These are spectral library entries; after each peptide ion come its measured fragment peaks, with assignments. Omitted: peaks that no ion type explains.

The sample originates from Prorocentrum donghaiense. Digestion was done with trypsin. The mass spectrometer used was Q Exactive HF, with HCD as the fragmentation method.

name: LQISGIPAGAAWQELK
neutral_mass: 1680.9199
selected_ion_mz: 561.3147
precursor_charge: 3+
mz_values: [159.092,242.149,129.102,226.119,902.471,147.113,774.414,371.229,101.071,973.510,499.285,703.373,612.368,240.136,258.145,130.087,517.295,297.154,1070.565]
intensity_values: [10000,9744,9271,6750,6745,5868,5539,5193,4619,2872,2839,2629,2610,2488,2297,2288,2243,2127,2104]
annotation: ["W immonium","b2","y1-H2O","int PAG","y8","y1","y6","y3-H2O","Q immonium","y9","b5","y5","b6","int ISG-H2O","int ISG","y1-NH3","y4","int PAGA","y10"]
ID confidence: very high, 99%

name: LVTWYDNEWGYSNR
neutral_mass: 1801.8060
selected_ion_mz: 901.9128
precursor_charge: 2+
mz_values: [136.076,159.091,175.119,596.278,782.358,1303.535,1140.470,185.165,376.195,213.159,314.207]
intensity_values: [10000,8867,7047,4203,4181,3808,3699,2747,2575,2244,1863]
annotation: ["Y immonium","W immonium","y1","y5","y6","y10","y9","a2","y3","b2","b3"]
ID confidence: very high, 99%

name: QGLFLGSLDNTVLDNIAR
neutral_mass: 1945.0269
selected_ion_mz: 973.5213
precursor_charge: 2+
mz_values: [120.081,299.171,1387.715,473.283,186.087,429.213,1130.577,1015.552,1500.797,701.394,282.143,1330.694,175.119,1243.662,318.181,446.240,588.309,233.165,1647.864,168.076,246.156,428.228,261.160,800.460,281.160,418.244,901.513,271.176,542.299,1370.705,1369.711,965.006,599.323,158.092]
intensity_values: [10000,8003,7310,4321,3325,3130,2859,2629,2386,2166,2106,1884,1686,1624,1560,1471,1345,1338,1255,1201,1082,991,958,938,917,912,878,876,837,818,616,591,532,482]
annotation: ["F immonium","b3","y13","y4","b2","b4-NH3","y10","y9","y14","y6","b3-NH3","y12","y1","y11","int GLF","b4","y5","int LF-CO","y15","b2-H2O","y2","b4-H2O","int LF","y7","b3-H2O","a4","y8","a3","b5-NH3","y13-H2O+i","y13-H2O","parent-NH3(2+)","b6-NH3","a2"]
ID confidence: very high, 99%